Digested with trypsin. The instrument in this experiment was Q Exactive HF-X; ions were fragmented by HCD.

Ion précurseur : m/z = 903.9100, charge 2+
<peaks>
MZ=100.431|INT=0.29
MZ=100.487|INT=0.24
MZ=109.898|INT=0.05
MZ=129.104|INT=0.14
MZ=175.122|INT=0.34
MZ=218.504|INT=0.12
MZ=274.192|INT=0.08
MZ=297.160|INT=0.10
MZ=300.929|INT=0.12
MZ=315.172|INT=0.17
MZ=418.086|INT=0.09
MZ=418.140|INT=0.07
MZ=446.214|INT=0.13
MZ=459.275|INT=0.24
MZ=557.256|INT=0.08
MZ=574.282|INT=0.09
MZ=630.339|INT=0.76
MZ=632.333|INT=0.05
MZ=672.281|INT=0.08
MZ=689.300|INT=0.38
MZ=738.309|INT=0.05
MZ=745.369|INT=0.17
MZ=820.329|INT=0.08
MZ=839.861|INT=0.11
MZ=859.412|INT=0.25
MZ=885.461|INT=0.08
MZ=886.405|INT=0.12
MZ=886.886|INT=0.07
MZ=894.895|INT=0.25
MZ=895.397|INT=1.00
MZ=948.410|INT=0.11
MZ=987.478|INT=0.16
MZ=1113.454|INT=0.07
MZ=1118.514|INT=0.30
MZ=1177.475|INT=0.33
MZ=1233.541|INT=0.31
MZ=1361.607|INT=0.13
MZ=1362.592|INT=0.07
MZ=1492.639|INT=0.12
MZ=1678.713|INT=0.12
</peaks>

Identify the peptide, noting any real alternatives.
KGEMQDMQNN[Deamidated]GNGQVR
Confidence: very strong, 99%

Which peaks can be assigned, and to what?
175.122: y1, 274.192: y2, 297.160: b3-H2O, 315.172: b3, 446.214: b4, 459.275: y4, 557.256: b5-NH3, 574.282: b5, 630.339: y6, 672.281: b6-NH3, 689.300: b6, 738.309: y13-NH3(2+), 745.369: y7, 820.329: b7, 839.861: y15(2+), 859.412: y8, 894.895: p-H2O(2+), 895.397: p-NH3(2+), 948.410: b8, 987.478: y9, 1118.514: y10, 1177.475: b10, 1233.541: y11, 1361.607: y12, 1492.639: y13, 1678.713: y15

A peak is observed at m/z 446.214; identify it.
The signal at m/z 446.214 is annotated b4: the first 4 residues (KGEM), charge 1+.

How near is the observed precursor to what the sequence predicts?
The theoretical value, m/z 903.8965, yields a relative error of +14.9 ppm.

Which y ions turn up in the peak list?
y1, y2, y4, y6, y7, y8, y9, y10, y11, y12, y13 and y15.